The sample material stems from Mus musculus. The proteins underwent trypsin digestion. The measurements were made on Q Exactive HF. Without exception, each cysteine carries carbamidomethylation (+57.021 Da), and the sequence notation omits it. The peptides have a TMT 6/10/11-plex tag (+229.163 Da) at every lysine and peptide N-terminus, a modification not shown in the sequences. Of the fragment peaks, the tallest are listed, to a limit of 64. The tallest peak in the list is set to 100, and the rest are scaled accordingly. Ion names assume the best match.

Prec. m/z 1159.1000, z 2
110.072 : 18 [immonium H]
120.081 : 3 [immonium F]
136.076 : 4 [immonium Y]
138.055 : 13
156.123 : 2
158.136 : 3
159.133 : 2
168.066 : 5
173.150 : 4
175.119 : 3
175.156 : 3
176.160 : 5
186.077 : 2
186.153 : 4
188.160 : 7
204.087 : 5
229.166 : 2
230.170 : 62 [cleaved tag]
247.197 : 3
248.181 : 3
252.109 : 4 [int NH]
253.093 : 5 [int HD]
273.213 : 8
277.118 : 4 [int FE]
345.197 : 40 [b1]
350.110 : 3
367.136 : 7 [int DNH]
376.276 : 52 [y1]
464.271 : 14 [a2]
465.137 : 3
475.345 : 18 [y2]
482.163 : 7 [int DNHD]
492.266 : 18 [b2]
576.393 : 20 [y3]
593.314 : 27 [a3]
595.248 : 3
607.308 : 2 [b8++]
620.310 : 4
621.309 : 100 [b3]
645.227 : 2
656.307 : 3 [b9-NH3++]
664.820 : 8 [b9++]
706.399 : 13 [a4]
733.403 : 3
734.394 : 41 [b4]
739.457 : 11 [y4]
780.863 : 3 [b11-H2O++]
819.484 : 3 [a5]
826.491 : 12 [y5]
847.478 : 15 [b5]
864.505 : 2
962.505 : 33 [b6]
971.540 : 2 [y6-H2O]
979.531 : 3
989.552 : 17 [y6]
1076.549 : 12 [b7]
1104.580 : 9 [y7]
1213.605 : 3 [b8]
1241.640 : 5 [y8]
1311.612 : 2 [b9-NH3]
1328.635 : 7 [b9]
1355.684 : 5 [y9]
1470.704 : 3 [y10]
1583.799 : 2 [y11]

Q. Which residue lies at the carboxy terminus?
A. K = lysine.

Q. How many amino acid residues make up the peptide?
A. Its length is 15 residues.

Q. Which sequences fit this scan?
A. {"DFEIIDNHDYSYTVK": 0.99}

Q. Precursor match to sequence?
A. Calculated m/z 1159.0913 implies an error of +7.5 ppm.

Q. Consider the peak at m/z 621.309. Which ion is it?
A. m/z 621.309 represents b3, namely the first 3 residues (DFE), charge 1+.